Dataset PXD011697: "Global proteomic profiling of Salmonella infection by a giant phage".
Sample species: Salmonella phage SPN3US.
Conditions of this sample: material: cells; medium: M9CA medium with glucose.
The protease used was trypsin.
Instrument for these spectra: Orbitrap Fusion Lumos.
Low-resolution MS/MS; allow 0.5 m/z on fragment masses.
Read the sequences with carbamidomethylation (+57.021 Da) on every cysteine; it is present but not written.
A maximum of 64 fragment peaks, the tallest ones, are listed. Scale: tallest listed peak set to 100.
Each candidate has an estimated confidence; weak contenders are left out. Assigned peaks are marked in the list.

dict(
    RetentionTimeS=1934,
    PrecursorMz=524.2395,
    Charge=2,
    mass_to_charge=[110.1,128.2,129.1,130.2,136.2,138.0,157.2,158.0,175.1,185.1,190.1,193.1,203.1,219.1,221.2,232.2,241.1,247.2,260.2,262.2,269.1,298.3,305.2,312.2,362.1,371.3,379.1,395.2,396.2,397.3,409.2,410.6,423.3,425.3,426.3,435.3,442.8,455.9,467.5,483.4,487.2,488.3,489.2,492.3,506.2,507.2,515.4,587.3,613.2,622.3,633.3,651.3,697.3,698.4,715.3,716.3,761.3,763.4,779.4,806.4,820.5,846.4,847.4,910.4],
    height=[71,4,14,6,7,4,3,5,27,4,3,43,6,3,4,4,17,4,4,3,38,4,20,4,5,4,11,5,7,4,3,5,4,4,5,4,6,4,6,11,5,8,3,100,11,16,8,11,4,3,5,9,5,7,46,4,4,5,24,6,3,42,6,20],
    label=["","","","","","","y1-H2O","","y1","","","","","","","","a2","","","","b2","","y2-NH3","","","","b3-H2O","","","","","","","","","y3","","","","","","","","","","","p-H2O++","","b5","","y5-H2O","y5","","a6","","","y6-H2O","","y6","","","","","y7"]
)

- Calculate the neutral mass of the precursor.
  1046.464 Da, which is the difference m/z − 1.00728 multiplied by 2.

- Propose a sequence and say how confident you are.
  HMQSELM(ox)R
Estimated probability: 0.99
Could also be: none found

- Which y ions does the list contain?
  y1, y3, y5, y6 and y7.